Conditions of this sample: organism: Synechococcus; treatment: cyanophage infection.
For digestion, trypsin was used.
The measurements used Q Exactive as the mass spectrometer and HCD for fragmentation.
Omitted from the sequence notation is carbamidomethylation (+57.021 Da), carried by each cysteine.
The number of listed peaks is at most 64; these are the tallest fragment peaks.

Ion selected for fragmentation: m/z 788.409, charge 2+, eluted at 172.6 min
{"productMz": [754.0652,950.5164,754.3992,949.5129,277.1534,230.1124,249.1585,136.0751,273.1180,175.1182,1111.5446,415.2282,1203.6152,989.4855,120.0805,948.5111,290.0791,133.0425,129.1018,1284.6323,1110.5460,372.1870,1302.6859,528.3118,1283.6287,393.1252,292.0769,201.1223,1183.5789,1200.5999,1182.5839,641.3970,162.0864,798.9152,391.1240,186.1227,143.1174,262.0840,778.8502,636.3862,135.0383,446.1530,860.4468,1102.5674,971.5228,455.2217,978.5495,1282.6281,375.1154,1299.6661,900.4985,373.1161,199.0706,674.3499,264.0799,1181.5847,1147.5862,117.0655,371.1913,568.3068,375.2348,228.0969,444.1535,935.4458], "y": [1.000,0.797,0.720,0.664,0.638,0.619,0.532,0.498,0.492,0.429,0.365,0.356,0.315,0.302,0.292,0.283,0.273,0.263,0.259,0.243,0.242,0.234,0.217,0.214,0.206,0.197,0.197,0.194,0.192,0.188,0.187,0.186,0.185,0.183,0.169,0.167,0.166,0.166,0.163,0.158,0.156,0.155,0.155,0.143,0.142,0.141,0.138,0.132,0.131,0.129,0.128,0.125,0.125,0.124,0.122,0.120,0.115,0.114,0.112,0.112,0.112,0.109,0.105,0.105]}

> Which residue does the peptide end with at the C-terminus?
Residue: asparagine (N).

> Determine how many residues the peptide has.
Residue count: 14.

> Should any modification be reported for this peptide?
None.

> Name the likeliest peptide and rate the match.
YLVNDACVLLGKPN (firm)

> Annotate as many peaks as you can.
ion	m/z
imm. C(cam)	133.04
imm. Y	136.08
y2	230.11
a2	249.16
b2	277.15
y4	415.23
y5	528.31
y6	641.40
y8	900.50
y9	971.52
y11-18	1182.58
y11-17	1183.58
y11	1200.60
y12	1299.67

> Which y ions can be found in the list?
y2, y4, y5, y6, y8, y9, y11 and y12.

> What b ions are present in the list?
b2.

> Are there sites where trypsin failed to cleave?
Missed cleavages: none.

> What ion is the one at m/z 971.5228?
The annotation at m/z 971.5228 is y9, which stands for the last 9 residues (ACVLLGKPN), charge 1+.